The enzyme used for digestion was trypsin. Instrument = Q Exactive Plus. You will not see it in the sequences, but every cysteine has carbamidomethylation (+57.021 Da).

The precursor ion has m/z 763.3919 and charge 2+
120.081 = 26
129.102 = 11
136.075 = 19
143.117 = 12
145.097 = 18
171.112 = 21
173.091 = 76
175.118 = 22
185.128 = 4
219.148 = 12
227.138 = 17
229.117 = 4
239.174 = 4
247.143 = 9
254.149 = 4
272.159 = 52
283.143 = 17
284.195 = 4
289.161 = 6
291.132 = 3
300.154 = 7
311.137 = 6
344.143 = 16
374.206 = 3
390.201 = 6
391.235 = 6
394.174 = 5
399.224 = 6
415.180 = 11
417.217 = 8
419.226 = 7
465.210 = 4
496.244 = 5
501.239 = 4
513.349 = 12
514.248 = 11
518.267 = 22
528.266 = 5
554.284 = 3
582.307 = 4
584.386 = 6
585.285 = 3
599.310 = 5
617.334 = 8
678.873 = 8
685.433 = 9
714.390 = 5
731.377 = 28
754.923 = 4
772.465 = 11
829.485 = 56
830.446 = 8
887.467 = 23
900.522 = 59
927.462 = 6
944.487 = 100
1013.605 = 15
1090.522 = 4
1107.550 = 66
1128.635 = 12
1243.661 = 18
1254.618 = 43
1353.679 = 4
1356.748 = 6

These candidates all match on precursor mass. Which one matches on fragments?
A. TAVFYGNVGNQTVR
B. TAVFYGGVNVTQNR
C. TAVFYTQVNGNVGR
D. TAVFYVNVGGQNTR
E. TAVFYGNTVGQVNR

(B)
For the b and y ions, the match counts are 11 for A, 16 for B, 9 for C, 11 for D and 11 for E.

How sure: very high
Peaks accounted for: y9 944.487, b2 173.091, y10 1107.550, b3 272.159, y11 1254.618, y6 731.377, imm. F 120.081, y8 887.467, y4 518.267, y1 175.118, imm. Y 136.075, a2 145.097, int. FY-CO 283.143, int. VF-CO 219.148, int. VF 247.143, y7 830.446, y5 617.334, y3 417.217, b4 419.226, y2 289.161, y9-NH3 927.462, int. FY 311.137, a4 391.235, y12 1353.679, y10-NH3 1090.522, b3-H2O 254.149, y4-NH3 501.239, y10++ 554.284
Likely interfering peptide: VALDDLAGSTAPLKR (2+, m/z 763.93): b2 171.112, b3 284.195, b4 399.224, y4 513.349, b5 514.248, y5 584.386, y6 685.433, y7 772.465, y8 829.485, y9 900.522, y10 1013.605, y11 1128.635, y12 1243.661, y13 1356.748